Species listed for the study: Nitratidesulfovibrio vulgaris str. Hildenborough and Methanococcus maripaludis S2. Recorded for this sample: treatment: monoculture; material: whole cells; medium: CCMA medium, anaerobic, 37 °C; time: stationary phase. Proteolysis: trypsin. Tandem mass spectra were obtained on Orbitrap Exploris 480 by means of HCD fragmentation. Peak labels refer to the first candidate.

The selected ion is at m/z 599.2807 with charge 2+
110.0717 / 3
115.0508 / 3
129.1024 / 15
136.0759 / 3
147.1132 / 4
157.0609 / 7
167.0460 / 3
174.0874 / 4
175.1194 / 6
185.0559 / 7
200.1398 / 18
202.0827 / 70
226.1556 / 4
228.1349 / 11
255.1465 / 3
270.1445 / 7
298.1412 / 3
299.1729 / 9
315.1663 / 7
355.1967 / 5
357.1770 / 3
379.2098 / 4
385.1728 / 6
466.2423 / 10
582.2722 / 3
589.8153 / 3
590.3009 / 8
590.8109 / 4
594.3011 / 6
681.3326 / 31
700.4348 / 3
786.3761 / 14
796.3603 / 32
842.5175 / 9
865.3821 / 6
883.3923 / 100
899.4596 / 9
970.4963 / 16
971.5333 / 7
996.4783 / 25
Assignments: 174.0874 is a2; 175.1194 is y1; 185.0559 is b2-17; 202.0827 is b2; 298.1412 is b3-17; 315.1663 is b3; 379.2098 is y3; 385.1728 is b4-17; 466.2423 is y4; 594.3011 is y5; 681.3326 is y6; 796.3603 is y7; 865.3821 is y8-18; 883.3923 is y8; 996.4783 is y9
Proposed sequence: SNISDSQSGFR (99%)
Calculated monoisotopic mass: 1196.5422 Da; Bond coverage: 8 of 10; Protein: Glycosyl transferase, family 2 (MMP0359, Q6M0B2)
Probably co-isolated: NIALGASESAHK (2+, m/z 599.32): 147.1132 is y1; 228.1349 is b2; 299.1729 is b3; 786.3761 is y8; 899.4596 is y9; 970.4963 is y10